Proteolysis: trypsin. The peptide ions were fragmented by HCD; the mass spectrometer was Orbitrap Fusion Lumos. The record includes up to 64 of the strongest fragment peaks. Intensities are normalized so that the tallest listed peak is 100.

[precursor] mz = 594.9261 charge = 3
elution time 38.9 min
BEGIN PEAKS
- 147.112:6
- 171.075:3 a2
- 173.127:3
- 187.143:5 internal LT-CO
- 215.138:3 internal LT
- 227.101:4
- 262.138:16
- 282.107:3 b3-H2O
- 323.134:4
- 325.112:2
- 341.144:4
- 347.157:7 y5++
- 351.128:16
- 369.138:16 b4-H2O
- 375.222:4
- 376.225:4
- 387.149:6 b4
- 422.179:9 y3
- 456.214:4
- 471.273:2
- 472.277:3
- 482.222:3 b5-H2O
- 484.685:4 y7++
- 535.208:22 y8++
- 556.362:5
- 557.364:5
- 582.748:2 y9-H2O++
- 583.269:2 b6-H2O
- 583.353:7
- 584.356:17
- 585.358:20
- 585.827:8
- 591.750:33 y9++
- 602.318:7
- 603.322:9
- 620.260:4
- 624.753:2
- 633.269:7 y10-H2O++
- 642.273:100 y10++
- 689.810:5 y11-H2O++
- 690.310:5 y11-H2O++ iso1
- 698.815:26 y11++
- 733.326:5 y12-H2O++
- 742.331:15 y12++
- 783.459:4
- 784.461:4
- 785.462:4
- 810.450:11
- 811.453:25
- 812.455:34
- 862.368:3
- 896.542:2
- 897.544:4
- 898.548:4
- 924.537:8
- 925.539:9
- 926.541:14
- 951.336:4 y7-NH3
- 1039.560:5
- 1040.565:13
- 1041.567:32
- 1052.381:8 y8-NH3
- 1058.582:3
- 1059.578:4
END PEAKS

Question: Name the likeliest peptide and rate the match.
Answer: (pyro)-QSTSLTLTC(cam)DRDC(cam)SR
Posterior probability: 99%
Also possible: none

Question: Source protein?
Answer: Neutrophilic granule protein (Ngp, O08692), residues 107 to 121.

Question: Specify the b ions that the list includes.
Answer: b4.

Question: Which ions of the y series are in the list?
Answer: y3, y5, y7, y8, y9, y10, y11 and y12.